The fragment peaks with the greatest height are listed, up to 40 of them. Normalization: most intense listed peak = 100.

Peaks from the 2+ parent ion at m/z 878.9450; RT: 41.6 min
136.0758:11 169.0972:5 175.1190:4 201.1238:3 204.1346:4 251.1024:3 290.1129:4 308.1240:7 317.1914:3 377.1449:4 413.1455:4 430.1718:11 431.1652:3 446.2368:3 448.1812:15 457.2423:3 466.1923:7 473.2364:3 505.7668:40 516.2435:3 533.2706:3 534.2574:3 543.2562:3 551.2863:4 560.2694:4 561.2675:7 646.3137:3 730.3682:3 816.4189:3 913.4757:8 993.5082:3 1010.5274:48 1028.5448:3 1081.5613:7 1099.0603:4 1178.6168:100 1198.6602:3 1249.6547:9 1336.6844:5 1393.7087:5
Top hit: ISYGSAPAPPGLAEEAAR (firm)
PTMs: none; Calculated monoisotopic mass: 1755.8792 Da; Matched intensity: 77%; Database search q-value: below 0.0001; Protein's organism: Frankia alni; Order not fixed by the main ion series: I1-S2, G11-L12, A13-E14
Explained peaks: 136.08 = Imm-Y; 169.10 = internal AP; 175.12 = y1; 201.12 = b2; 251.10 = internal SY; 290.11 = internal SYG-18; 308.12 = internal SYG; 317.19 = y3; 446.24 = y4; 457.24 = y9^2; 505.77 = y10^2; 561.27 = b6-18; 646.31 = y6; 816.42 = y8; 913.48 = y9; 993.51 = y10-17; 1010.53 = y10; 1081.56 = y11; 1178.62 = y12; 1249.65 = y13; 1336.68 = y14; 1393.71 = y15

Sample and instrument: Source species: Frankia alni ACN14a. The sample: strain: ACN14a. Digest: trypsin. The data come from Q Exactive.